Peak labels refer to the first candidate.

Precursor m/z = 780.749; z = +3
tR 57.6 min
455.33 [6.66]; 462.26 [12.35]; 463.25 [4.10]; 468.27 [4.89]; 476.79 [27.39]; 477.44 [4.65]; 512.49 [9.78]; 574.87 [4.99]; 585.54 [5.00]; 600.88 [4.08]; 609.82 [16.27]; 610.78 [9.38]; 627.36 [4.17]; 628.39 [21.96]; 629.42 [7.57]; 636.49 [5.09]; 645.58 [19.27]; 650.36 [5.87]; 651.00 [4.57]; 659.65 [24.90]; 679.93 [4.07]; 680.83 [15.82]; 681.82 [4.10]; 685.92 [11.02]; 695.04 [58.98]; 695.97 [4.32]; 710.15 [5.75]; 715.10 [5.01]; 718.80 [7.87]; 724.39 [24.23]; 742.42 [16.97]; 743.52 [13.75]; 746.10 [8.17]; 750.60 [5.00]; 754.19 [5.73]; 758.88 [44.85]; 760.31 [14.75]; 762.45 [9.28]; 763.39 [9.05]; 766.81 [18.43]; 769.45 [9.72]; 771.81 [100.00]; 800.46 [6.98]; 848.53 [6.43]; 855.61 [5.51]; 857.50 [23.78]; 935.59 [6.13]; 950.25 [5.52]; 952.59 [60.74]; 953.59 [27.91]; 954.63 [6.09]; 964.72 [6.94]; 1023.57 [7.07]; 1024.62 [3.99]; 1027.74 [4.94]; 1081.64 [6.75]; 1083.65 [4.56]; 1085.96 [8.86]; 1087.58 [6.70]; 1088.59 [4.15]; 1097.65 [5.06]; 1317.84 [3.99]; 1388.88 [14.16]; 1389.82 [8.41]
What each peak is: 628.39 = y5, 742.42 = y6, 855.61 = y7, 952.59 = y8, 476.79 = y8^2, 1023.57 = y9, 512.49 = y9^2, 627.36 = y11^2, 1085.96 = y19^2, 760.31 = b7, 1087.58 = b10, 1317.84 = b12, 659.65 = b12^2, 1388.88 = b13, 695.04 = b13^2, 1083.65 = b20^2, 935.59 = y8-NH3, 650.36 = b12-H2O^2, 685.92 = b13-H2O^2 or y18-H2O^3, 724.39 = y6-H2O or y19^3, 629.42 = y5 iso1, 953.59 = y8 iso1, 1024.62 = y9 iso1, 1088.59 = b10 iso1, 1389.82 = b13 iso1
Hits:
#1 VAPEEHPTLLTEAPLNPK(carb)ANR, probability 40%
Precursor neutral mass: 2339.225 Da

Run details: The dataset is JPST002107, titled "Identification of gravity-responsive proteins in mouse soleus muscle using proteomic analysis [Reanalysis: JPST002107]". Sample from Mus musculus. Sample conditions: strain: C57BL/6J; material: soleus muscle; treatment: hindlimb unloading. Enzymatic digestion was performed using trypsin. Instrument of acquisition: LTQ Orbitrap Elite. Fragments were measured at unit resolution, so match them within 0.5 m/z.